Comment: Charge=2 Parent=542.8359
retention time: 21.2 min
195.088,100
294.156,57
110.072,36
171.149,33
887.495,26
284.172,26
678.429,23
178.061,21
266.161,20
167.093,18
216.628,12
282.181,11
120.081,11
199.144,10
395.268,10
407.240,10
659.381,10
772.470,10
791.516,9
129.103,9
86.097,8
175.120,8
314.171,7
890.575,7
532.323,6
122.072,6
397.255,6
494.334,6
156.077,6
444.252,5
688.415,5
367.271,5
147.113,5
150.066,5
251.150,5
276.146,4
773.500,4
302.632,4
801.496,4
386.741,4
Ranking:
- GHVLPALIHK [99%]
PTMs: none
Formula: C51H85N15O11
From protein: GDP-L-fucose synthase (EmuJ_000476900, A0A068Y5G1)
Taxon: Echinococcus multilocularis
Precursor neutral mass: 1083.657 Da
Ion assignments:
- 147.113: y1 +K
- 284.172: y2 +H
- 397.255: y3 +I
- 678.429: y6 +PAL
- 791.516: y7 +L
- 890.575: y8 +V
- 195.088: b2 +GH
- 294.156: b3 +V
- 407.240: b4 +L
- 688.415: b7 +PAL
- 801.496: b8 +I
- 129.103: y1-H2O
- 276.146: b3-H2O
- 167.093: a2
- 266.161: a3
- 773.500: a8
- 251.150: internal-IH
- 282.181: internal-LPA
- 395.268: internal-LPAL
- 532.323: internal-PALIH
- 86.097: immonium L/I
- 110.072: immonium H
Further peaks fit a co-eluting peptide: VVDLDLQKR, charge 2, m/z 543.32; its peaks: y1 175.120, b2 199.144, b3 314.171, y5 659.381, y6 772.470, y7 887.495

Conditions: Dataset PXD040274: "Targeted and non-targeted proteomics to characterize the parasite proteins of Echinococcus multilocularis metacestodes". The sample was taken from Echinococcus multilocularis. Recorded for this sample: material: metacestode vesicle tissue; method: nanoLC C18, Q Exactive, data-dependent label-free. Protease used: trypsin. Note that fragmentation was by HCD.